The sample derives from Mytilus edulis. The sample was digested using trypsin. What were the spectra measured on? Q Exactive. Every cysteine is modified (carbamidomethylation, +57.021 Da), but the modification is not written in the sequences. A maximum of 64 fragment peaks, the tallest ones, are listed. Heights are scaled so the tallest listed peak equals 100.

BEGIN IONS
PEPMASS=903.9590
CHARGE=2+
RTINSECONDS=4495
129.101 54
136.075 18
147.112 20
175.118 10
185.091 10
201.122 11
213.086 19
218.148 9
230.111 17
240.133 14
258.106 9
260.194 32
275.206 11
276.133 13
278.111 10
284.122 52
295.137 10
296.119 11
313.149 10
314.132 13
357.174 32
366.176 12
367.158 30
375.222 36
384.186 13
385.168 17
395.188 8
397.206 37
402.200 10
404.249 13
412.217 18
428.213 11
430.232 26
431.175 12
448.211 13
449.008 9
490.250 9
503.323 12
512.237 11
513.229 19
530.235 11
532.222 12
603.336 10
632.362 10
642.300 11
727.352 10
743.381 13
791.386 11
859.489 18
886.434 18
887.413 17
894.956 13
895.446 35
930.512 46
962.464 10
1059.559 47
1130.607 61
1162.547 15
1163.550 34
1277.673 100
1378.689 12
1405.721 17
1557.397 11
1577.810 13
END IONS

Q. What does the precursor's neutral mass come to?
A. 1805.903 Da, the result of (m/z minus 1.00728) times 2.

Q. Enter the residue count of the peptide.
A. 16 residues long.

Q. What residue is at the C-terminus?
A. Lysine, symbol K.

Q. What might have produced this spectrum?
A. QTTAQFAEAVQEVEKK [good]

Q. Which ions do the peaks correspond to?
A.
129.101  y(1)-H2O
147.112  y(1)
213.086  b(2)-NH3
230.111  b(2)
258.106  internal-QE
275.206  y(2)
276.133  internal-QF
313.149  b(3)-H2O
314.132  b(3)-NH3
357.174  internal-VQE
384.186  b(4)-H2O
385.168  b(4)-NH3
402.200  b(4)
404.249  y(3)
428.213  internal-EAVQ
503.323  y(4)
512.237  b(5)-H2O
513.229  b(5)-NH3
632.362  y(5)
743.381  y(6)-NH3
859.489  y(7)
894.956  prec-H2O^2+
895.446  prec-NH3^2+
930.512  y(8)
1059.559  y(9)
1130.607  y(10)
1277.673  y(11)
1405.721  y(12)
1577.810  y(14)

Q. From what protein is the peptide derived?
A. CHCHD3 (MEDL_54323, A0A8S3UF83), residues 94 to 109.